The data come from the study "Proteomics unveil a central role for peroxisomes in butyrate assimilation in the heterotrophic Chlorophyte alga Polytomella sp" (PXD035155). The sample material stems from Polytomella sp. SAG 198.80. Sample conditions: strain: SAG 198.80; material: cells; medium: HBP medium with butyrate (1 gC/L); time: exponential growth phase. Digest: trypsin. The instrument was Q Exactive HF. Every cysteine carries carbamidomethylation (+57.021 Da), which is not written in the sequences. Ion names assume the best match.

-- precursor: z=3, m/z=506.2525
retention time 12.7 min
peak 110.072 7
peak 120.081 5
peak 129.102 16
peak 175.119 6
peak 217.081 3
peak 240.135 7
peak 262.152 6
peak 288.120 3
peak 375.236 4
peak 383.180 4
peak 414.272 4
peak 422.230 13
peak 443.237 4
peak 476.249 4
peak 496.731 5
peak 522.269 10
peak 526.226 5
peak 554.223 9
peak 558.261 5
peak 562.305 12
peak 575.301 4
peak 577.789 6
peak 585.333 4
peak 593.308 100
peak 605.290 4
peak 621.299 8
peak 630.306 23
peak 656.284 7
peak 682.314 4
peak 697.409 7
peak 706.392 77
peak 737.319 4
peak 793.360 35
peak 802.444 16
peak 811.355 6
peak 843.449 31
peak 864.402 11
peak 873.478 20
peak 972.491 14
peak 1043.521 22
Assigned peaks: H immonium = 110.072 | y1 = 175.119 | int. SE = 217.081 | b2-H2O = 240.135 | y2 = 262.152 | int. SEA = 288.120 | y3 = 375.236 | y7++ = 422.230 | y9++ = 522.269 | y5-H2O = 575.301 | y10-H2O++ = 577.789 | y5 = 593.308 | y11-H2O++ = 621.299 | y11++ = 630.306 | b6-H2O = 656.284 | y6 = 706.392 | b7 = 811.355 | y7 = 843.449 | y8 = 972.491 | y9 = 1043.521
Ranked matches:
#1 EKSEAEHLSMLSR: 0.99
Mods: none | Elemental formula: C62H105N19O23S | Bonds covered: 9 of 12 | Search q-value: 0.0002 | Observed mass: 1515.736 Da | Order not fixed by the main ion series: E1-K2, S3-E4, S9-M10